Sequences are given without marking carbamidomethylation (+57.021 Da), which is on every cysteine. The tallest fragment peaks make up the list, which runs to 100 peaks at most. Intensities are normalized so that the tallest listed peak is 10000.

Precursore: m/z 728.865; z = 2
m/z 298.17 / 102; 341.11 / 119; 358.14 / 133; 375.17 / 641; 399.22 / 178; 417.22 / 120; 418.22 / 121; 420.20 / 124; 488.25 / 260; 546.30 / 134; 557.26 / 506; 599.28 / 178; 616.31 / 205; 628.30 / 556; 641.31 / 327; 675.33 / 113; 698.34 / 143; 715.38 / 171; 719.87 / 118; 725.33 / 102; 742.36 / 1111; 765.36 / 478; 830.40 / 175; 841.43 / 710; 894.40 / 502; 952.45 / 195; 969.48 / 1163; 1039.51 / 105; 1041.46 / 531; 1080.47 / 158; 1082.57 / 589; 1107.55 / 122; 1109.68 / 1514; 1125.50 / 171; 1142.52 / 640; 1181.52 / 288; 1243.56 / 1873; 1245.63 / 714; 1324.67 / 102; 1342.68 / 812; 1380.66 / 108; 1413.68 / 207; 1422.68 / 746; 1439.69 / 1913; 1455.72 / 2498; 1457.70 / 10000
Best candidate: NPYIQVTSHQNR
Est. probability: 99%
Lower-ranked matches: none close
Monoisotopic mass: 1455.7219 Da
Explained intensity: 25%
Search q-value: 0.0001
Ion assignments:
| m/z | ion |
|---|---|
| 358.14 | b3-NH3 |
| 375.17 | b3 |
| 417.22 | y3 |
| 488.25 | b4 |
| 599.28 | b5-NH3 |
| 616.31 | b5 |
| 641.31 | y5 |
| 698.34 | b6-NH3 |
| 715.38 | b6 |
| 719.87 | parent-H2O++ |
| 725.33 | y6-NH3 |
| 742.36 | y6 |
| 841.43 | y7 |
| 952.45 | y8-NH3 |
| 969.48 | y8 |
| 1082.57 | y9 |
| 1245.63 | y10 |
| 1324.67 | y11-H2O |
| 1342.68 | y11 |

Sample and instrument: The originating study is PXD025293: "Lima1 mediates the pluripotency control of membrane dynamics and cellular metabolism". The sample material stems from Mus musculus. The sample: treatment: proximity-dependent biotinylation of Lima1 interactors; extract: anti-biotin antibody enrichment of biotinylated peptides. The protein sample was treated with trypsin for digestion. Acquired on timsTOF Pro. These are deconvoluted peaks, so an ion of higher charge, the precursor included, can appear at its 1+ m/z.